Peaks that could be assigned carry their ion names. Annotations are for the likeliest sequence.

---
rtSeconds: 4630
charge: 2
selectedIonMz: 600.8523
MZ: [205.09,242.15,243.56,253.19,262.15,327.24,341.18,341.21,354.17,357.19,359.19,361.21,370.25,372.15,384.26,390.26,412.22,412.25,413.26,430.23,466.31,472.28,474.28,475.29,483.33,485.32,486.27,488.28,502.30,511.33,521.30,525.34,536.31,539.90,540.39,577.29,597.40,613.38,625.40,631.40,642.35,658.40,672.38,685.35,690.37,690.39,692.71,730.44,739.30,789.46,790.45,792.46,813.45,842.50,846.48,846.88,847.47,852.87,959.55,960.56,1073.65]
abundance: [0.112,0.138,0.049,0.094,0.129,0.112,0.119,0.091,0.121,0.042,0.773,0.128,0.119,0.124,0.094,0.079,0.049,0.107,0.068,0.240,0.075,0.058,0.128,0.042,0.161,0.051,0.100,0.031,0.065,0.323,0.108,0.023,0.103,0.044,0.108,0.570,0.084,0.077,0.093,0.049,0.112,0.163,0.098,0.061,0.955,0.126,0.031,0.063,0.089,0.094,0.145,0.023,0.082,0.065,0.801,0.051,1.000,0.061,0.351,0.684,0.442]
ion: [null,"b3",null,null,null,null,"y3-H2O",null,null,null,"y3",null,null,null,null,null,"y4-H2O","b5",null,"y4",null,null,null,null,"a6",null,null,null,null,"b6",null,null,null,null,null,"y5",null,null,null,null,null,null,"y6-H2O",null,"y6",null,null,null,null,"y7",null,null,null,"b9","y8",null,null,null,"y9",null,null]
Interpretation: GALLGVLFAPDK - firm
Formula: C57H93N13O15
Error: -1.1 ppm
Cleavages seen: 7 of 11
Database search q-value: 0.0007
Observed mass: 1199.690 Da
Specificity: one end was not made by the enzyme
Order not shown by the fragments: G1-L3, P10-K12

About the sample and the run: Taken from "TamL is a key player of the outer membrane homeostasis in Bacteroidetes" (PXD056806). The sample under study is from Flavobacterium johnsoniae. Sample conditions: medium: CYE medium. Cleaved with trypsin. The data come from timsTOF Pro.